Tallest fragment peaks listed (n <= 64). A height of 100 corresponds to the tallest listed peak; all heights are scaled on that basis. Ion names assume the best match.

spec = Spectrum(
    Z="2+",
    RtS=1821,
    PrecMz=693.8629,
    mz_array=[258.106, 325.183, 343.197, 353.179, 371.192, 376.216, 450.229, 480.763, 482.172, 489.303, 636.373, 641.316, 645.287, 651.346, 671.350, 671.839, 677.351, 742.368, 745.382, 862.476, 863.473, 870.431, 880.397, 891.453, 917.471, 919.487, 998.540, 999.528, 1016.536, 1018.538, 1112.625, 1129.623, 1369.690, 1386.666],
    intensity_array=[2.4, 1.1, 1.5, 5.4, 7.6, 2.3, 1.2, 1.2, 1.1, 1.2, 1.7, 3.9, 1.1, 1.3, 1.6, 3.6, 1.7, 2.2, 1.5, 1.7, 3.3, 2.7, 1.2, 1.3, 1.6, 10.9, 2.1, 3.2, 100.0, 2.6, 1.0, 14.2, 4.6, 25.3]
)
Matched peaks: y9+ at 1016.54, y10+ at 1129.62, y8+ at 919.49, b3+ at 371.19, b3-H2O+ at 353.18, y9-NH3+ at 999.53, b2+ at 258.11, y3+ at 376.22, y9-H2O+ at 998.54, y5+ at 636.37, y7+ at 862.48, a3+ at 343.20, b4-H2O+ at 450.23, y4+ at 489.30
Proposed sequence: EQLPGPEFLTQK
Confidence: very strong, 99%
Modified residues: none
Theoretical neutral mass: 1385.7191 Da
Share of listed intensity explained: 71%
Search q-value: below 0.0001
Organism: Periconia digitata
Measured neutral mass: 1385.711 Da
Residues whose order the peaks leave open: E1-Q2, P6-E7, T10-K12

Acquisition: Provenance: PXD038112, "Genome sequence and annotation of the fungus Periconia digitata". The sample was obtained from Periconia digitata. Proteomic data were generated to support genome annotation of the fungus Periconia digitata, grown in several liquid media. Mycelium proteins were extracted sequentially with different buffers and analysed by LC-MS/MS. Recorded for this sample: strain: Y3 (CNCM I-4278); material: mycelium. The digest was prepared with trypsin. Instrument for these spectra: timsTOF Pro.